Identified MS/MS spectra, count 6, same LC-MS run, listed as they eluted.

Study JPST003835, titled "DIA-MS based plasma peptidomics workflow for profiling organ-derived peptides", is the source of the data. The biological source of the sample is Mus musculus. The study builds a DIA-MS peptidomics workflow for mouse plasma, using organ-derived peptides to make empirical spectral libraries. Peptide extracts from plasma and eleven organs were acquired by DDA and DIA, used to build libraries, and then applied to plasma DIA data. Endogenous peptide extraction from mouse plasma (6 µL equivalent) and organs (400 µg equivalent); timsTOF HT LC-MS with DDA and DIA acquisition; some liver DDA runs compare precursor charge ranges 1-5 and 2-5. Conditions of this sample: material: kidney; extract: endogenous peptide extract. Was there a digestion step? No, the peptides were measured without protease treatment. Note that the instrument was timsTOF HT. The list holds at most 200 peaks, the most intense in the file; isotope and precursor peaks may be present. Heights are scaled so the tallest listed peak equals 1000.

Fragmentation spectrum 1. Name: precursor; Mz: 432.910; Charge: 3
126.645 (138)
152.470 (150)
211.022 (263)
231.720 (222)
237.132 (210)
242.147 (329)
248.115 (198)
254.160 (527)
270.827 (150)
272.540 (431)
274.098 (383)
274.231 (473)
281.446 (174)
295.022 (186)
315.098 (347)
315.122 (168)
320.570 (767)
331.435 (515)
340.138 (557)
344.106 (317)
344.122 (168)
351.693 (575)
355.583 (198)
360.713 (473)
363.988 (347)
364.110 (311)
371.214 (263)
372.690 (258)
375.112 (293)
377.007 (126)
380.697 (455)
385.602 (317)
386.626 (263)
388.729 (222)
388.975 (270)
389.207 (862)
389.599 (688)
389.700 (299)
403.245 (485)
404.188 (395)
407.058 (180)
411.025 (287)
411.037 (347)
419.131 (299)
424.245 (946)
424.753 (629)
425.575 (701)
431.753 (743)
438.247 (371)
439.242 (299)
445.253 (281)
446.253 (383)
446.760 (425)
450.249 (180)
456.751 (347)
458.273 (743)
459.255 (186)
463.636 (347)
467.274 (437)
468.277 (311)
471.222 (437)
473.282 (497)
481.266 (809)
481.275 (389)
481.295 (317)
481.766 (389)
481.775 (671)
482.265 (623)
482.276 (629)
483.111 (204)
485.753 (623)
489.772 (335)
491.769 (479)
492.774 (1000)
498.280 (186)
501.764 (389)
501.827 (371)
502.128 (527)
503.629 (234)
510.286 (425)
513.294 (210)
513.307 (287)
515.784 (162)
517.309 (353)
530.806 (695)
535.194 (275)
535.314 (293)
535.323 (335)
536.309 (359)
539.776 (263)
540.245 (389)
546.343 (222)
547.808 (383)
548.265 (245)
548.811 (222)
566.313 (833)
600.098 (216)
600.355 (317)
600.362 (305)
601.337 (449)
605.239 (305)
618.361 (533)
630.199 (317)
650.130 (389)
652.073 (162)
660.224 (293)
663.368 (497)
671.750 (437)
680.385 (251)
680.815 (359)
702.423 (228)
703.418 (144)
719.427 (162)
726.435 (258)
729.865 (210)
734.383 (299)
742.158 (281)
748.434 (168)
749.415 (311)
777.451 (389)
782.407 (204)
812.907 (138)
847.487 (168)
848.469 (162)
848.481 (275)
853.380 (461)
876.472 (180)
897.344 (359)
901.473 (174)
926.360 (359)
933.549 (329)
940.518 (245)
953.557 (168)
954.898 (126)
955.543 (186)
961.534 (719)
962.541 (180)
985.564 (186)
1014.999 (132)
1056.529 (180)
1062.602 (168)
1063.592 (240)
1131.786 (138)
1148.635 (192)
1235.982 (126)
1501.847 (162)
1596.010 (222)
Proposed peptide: ALGAHLRQNVFA
ID confidence: good
Ion assignments:
b3 242.147
b8^2 424.245
b5 450.249
b9^2 481.266
b9^2 13C 481.766
y8^2 492.774
b10^2 530.806
b7 719.427
y6 734.383
b8 847.487
b9 961.534
b9 13C 962.541

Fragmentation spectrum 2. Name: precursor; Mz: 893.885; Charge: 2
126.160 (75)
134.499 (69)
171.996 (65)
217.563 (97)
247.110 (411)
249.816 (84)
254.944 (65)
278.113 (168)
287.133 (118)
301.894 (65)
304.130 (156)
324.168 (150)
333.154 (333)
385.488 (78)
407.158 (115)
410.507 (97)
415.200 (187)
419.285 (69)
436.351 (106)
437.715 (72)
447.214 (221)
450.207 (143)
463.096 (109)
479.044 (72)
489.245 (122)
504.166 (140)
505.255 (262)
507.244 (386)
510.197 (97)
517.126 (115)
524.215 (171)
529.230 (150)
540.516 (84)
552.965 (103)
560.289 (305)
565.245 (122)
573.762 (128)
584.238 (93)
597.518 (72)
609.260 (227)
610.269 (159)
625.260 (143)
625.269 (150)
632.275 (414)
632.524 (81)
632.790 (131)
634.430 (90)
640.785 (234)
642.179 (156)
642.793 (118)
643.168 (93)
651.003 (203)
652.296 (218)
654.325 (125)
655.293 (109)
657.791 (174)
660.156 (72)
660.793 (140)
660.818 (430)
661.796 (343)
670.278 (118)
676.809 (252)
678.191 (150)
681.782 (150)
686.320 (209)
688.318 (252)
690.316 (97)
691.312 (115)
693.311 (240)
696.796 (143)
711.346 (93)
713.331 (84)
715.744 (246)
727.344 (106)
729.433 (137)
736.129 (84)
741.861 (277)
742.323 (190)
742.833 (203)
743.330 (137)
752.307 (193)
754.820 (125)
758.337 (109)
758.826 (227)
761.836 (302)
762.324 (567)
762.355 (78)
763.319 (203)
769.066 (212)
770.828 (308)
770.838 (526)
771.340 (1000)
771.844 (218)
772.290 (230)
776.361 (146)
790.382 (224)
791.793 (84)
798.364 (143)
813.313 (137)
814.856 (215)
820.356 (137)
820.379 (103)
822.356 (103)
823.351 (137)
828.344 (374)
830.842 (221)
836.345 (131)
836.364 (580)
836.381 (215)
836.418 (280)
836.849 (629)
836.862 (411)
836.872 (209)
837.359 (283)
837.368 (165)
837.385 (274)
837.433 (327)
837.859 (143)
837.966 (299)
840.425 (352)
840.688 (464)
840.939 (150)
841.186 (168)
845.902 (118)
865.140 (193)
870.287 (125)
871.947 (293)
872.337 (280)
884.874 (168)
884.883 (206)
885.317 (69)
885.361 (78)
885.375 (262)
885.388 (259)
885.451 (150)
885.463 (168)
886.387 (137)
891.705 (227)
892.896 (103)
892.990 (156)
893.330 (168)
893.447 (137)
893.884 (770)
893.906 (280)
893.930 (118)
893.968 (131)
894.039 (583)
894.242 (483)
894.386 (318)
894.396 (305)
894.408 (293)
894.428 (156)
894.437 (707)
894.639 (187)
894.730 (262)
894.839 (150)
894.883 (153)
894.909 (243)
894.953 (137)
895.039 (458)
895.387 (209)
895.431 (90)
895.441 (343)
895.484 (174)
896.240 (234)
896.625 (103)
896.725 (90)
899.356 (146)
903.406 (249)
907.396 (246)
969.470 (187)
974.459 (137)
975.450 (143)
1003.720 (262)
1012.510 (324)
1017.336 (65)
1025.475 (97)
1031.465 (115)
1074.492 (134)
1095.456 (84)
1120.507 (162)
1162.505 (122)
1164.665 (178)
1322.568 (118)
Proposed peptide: MGTNRGASQAGMTGYGMP
ID confidence: firm
Ion assignments:
y2 247.110
int. GYG 278.113
int. ASQ 287.133
y3 304.130
y5 524.215
y6 625.269
b13^2 632.275
b14^2 660.793
b7 688.318
b15^2 742.323
b8-NH3 758.337
b16-H2O^2 761.836
b16-NH3^2 762.324
b16^2 770.838
y8 813.313
b17^2 836.364
prec-H2O^2 884.883
prec-NH3^2 885.375
b9-H2O 885.388
b9-H2O 13C 886.387
prec^2 893.884
b9 903.406
b10 974.459
b11 1031.465
b12 1162.505

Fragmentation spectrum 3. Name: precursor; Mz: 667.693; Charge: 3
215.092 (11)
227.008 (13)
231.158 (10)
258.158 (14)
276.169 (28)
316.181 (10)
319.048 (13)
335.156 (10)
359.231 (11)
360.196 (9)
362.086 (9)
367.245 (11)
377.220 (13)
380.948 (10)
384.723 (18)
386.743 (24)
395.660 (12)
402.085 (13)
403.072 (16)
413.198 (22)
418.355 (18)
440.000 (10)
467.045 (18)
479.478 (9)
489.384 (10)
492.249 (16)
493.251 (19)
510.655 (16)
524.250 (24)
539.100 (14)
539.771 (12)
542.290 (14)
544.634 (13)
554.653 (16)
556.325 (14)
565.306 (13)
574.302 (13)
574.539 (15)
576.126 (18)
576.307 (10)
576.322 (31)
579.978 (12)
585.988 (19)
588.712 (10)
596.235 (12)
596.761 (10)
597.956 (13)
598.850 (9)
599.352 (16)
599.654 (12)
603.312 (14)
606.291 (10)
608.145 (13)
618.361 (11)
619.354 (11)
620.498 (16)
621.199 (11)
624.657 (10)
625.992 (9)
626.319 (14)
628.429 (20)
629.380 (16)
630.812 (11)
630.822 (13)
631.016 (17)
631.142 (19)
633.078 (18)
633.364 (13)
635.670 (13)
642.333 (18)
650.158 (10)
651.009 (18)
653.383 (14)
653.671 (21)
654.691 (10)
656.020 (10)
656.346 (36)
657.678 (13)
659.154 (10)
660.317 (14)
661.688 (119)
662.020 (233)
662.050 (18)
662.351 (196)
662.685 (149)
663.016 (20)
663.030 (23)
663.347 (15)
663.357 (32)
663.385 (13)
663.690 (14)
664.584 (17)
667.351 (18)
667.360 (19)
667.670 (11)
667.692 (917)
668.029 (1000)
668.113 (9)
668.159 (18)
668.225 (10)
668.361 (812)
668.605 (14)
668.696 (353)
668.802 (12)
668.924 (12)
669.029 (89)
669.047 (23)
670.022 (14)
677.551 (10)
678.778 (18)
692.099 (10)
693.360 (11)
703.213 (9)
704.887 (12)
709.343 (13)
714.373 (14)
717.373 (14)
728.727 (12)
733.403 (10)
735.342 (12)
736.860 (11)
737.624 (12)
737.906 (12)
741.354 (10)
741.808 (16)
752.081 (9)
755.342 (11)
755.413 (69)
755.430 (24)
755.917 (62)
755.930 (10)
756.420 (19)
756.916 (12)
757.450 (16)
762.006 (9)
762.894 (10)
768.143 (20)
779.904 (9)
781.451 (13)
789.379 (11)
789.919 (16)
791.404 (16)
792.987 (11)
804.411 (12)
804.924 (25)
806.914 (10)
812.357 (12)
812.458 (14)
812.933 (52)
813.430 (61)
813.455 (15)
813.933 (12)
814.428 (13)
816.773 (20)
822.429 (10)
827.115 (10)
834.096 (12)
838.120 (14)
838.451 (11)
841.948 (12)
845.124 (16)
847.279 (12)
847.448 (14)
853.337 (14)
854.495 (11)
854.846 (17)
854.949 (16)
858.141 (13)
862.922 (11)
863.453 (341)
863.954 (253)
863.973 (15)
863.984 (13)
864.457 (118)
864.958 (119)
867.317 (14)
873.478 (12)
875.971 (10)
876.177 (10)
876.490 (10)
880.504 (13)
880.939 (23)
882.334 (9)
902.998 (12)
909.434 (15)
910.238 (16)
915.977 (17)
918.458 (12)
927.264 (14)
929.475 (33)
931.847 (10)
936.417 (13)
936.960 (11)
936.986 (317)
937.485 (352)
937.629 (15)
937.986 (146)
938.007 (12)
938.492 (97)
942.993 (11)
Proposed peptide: KFTDTMTFKERTRNLL
ID confidence: good
Ion assignments:
b2-H2O 258.158
b2 276.169
y3 359.231
b3-NH3 360.196
b3 377.220
y6^2 386.743
b7^2 413.198
b4 492.249
y13^3 542.290
y5-NH3 599.352
b10-H2O^2 606.291
prec-H2O^3 661.688
prec-NH3^3 662.020
prec-NH3^3 13C 662.351
prec-NH3^3 13C2 662.685
prec-NH3^3 13C3 663.016
prec^3 667.692
prec^3 13C 668.029
b11^2 693.360
y11^2 704.887
y12^2 755.413
y12^2 13C 755.917
y12^2 13C2 756.420
y12^2 13C3 756.916
y13-NH3^2 804.411
y13^2 812.933
y13^2 13C 813.430
y13^2 13C2 813.933
y13^2 13C3 814.428
y14-NH3^2 854.949
y14^2 863.453
y14^2 13C 863.954
y14^2 13C2 864.457
y14^2 13C3 864.958
y15^2 936.986
y15^2 13C 937.485
y15^2 13C2 937.986
y15^2 13C3 938.492

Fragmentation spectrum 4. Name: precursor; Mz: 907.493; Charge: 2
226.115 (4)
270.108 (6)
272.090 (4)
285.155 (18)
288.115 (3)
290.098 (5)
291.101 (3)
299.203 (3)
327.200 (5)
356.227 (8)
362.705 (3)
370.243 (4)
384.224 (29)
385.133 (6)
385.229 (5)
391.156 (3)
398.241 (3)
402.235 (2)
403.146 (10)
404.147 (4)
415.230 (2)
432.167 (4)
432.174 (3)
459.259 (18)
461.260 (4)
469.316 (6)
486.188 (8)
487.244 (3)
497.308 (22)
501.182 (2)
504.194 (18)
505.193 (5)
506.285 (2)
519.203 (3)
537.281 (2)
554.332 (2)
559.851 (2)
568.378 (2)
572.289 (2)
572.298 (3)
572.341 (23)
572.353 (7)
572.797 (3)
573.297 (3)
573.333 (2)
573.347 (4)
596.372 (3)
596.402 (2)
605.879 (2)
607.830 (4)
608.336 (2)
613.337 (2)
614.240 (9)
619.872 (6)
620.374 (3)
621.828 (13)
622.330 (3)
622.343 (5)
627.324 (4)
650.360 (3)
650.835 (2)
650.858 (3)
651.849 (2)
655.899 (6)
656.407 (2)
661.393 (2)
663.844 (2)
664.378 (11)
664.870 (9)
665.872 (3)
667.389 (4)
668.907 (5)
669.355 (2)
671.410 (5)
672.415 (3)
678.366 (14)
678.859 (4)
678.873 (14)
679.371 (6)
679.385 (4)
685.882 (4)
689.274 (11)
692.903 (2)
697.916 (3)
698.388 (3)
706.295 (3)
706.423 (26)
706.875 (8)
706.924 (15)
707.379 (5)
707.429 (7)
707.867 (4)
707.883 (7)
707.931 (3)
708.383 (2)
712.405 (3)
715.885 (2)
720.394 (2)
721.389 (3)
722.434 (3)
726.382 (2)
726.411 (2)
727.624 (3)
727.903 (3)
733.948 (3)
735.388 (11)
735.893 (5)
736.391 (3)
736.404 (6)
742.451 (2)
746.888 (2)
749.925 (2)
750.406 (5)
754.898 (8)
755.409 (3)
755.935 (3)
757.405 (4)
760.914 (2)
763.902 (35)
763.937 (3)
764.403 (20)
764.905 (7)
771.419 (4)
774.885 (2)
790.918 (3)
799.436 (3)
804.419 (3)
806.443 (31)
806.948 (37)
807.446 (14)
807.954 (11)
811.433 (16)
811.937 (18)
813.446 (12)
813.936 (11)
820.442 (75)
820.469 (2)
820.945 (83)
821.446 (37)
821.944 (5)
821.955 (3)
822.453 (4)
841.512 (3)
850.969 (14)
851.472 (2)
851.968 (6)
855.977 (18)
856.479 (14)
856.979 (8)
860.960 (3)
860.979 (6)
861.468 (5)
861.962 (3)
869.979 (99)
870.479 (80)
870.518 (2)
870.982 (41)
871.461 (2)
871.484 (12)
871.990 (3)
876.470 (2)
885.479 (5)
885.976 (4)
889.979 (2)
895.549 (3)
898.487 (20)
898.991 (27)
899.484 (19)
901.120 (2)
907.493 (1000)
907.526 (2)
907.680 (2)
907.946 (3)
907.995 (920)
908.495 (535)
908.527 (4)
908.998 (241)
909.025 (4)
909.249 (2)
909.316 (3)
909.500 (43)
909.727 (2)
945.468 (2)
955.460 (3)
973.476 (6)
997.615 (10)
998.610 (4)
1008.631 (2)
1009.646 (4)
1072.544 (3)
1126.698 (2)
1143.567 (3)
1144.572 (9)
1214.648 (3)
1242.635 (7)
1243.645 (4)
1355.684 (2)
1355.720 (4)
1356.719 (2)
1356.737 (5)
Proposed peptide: (ac)-ASSDTQGKRVAVIGGGLVG
ID confidence: firm
Ion assignments:
b3-H2O 270.108
int. SSD-H2O 272.090
int. IGGG 285.155
b3 288.115
int. SSD 290.098
b4-H2O 385.133
y5 402.235
b4 403.146
b4 13C 404.147
int. TQGK 415.230
int. SDTQ 432.174
y6 459.259
b5-H2O 486.188
b9^2 487.244
b5 504.194
b5 13C 505.193
b11^2 572.289
y7 572.341
b6-H2O 614.240
b12^2 621.828
b12^2 13C 622.330
y14^2 655.899
b13-H2O^2 669.355
y8 671.410
y8 13C 672.415
b13^2 678.366
b13^2 13C 678.873
b13^2 13C2 679.371
b7 689.274
y15-NH3^2 697.916
y15^2 706.423
b14^2 706.875
y15^2 13C 706.924
b14^2 13C 707.379
y15^2 13C2 707.429
b14^2 13C2 707.883
y15^2 13C3 707.931
b14^2 13C3 708.383
b15-H2O^2 726.382
b15^2 735.388
b15^2 13C 735.893
b15^2 13C2 736.391
y9 742.451
b16-H2O^2 754.898
b16^2 763.902
y16^2 763.937
b16^2 13C 764.403
b16^2 13C2 764.905
b17-H2O^2 811.433
b17-NH3^2 811.937
b17^2 820.442
b17^2 13C 820.945
b17^2 13C2 821.446
b17^2 13C3 821.944
b17^2 13C3 821.955
y10 841.512
y18^2 850.969
y18^2 13C 851.472
b18-H2O^2 860.979
b18-NH3^2 861.468
b18-NH3^2 13C 861.962
b18^2 869.979
b18^2 13C 870.479
b18^2 13C2 870.982
b18^2 13C3 871.484
prec-H2O^2 898.487
prec-NH3^2 898.991
prec^2 907.493
b9-H2O 955.460
b9 973.476
y11 997.615
b10 1072.544
b11 1143.567
a12 1214.648
b12 1242.635
b12 13C 1243.645
b13 1355.720
b13 13C 1356.719

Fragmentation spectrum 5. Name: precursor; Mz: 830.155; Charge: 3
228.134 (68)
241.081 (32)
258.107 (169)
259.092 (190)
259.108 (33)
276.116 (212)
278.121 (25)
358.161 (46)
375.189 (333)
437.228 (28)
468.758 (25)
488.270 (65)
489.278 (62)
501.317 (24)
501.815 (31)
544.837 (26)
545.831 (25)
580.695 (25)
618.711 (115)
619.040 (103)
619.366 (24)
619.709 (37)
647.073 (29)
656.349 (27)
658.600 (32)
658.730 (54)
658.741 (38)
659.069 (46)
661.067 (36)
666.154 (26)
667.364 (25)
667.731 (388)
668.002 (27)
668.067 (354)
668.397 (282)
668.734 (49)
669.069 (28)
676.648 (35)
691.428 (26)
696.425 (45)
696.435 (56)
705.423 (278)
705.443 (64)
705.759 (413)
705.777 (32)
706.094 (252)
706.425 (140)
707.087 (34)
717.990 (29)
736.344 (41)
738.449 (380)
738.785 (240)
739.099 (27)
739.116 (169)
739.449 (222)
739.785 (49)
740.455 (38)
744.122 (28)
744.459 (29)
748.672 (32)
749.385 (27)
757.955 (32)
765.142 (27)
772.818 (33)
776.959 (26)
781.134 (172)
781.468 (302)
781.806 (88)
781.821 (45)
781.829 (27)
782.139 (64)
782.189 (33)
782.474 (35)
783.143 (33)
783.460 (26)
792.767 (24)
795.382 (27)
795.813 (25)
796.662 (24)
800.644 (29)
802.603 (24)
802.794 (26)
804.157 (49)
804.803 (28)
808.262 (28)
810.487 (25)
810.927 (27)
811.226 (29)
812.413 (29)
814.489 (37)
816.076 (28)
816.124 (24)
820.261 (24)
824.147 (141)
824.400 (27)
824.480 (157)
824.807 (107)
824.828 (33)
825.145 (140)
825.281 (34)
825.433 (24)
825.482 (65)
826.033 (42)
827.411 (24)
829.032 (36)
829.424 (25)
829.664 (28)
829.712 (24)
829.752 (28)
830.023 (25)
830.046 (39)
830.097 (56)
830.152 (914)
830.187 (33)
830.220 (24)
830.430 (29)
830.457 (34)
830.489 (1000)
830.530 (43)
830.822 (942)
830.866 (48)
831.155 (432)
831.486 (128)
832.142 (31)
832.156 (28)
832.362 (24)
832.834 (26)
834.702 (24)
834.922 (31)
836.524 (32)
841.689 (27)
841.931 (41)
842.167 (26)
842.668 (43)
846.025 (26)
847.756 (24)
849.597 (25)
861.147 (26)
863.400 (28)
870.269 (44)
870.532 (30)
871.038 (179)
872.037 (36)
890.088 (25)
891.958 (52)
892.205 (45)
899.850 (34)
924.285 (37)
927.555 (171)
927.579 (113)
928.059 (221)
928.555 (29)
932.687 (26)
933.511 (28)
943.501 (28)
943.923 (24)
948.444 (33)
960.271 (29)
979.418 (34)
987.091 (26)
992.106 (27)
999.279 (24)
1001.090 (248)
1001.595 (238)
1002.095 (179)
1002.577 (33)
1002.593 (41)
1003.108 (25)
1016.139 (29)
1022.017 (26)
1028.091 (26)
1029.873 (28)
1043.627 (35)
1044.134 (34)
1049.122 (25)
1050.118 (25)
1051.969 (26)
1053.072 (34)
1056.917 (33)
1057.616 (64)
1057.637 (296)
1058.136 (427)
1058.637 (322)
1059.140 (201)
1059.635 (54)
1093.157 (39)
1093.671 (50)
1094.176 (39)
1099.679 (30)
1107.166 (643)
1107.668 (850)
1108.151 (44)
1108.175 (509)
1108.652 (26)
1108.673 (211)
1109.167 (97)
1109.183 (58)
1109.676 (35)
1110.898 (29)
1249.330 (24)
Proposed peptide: GRSIKKAFLSPRTALINFLVQE
ID confidence: good
Ion assignments:
y2-H2O 258.107
y2-NH3 259.092
y2-H2O 13C 259.108
y2 276.116
y3-NH3 358.161
y3 375.189
y4 488.270
b9^2 501.317
b10^2 544.837
y6 749.385
prec-H2O^3 824.147
prec-H2O^3 13C 824.480
prec-H2O^3 13C2 824.807
prec-H2O^3 13C3 825.145
prec^3 830.152
b16^2 870.532
b17^2 927.555
b17^2 13C 928.059
b17^2 13C2 928.555
b18-H2O^2 992.106
b18^2 1001.090
b18^2 13C 1001.595
b18^2 13C2 1002.095
b18^2 13C3 1002.593
b19-NH3^2 1049.122
b19^2 1057.637
b19^2 13C 1058.136
b19^2 13C2 1058.637
b19^2 13C3 1059.140
b20^2 1107.166
b20^2 13C 1107.668
b20^2 13C2 1108.175
b20^2 13C3 1108.673

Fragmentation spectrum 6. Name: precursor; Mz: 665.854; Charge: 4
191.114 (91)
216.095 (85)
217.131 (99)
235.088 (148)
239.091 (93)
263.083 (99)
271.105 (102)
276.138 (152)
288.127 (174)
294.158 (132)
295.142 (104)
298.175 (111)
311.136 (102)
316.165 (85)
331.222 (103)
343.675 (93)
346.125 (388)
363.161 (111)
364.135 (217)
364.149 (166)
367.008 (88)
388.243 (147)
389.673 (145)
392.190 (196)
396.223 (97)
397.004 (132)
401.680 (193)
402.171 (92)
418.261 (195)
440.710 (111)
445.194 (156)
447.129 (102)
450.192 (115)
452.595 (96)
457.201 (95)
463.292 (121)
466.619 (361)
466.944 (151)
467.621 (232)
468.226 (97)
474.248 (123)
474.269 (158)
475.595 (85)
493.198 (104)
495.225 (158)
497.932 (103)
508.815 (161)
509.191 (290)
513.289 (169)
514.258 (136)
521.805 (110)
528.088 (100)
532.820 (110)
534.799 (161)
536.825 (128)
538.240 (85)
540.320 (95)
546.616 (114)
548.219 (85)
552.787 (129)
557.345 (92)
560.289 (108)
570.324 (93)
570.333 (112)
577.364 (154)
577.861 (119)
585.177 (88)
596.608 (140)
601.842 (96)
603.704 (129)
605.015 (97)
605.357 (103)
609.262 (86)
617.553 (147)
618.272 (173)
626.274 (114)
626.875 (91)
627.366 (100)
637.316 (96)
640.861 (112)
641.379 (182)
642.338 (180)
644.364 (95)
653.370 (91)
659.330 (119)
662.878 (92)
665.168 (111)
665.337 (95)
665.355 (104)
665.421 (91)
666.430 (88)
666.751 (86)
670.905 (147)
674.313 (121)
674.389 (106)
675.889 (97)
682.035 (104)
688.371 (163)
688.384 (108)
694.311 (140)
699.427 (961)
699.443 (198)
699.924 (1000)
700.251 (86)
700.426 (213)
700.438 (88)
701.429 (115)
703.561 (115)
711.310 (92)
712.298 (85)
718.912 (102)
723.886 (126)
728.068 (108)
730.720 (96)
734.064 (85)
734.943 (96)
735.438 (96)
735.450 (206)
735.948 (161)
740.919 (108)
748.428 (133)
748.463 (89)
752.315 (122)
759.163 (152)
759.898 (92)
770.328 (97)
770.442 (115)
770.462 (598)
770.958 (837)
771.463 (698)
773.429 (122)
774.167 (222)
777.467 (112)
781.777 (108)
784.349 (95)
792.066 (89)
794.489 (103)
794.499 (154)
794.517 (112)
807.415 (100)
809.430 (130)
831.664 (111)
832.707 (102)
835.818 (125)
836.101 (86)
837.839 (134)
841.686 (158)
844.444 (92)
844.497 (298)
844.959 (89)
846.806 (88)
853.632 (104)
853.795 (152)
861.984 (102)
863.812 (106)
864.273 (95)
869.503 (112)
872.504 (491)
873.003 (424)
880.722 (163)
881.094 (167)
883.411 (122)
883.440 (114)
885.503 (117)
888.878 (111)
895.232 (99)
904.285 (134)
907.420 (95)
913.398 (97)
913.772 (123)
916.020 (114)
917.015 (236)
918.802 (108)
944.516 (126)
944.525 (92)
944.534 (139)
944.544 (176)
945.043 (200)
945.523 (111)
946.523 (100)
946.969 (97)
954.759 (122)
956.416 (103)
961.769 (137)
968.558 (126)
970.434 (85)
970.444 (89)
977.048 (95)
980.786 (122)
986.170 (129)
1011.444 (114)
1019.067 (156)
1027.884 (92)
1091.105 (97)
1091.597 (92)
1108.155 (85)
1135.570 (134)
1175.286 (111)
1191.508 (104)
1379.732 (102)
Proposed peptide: MMTVYFGSGFAAPFFIVRHQLLK
ID confidence: good
Ion assignments:
int. APF 316.165
b3-H2O 346.125
b3 364.135
b4-H2O 445.194
y11^3 466.619
int. MTVY 495.225
y9^2 577.364
y9^2 13C 577.861
b5 626.274
y11^2 699.427
y11^2 13C 699.924
y11^2 13C2 700.426
y12^2 734.943
y13^2 770.462
y13^2 13C 770.958
y13^2 13C2 771.463
y6-NH3 777.467
y6 794.499
y15^2 872.504
y15^2 13C 873.003
y16^2 916.020
y17^2 944.534
y17^2 13C 945.043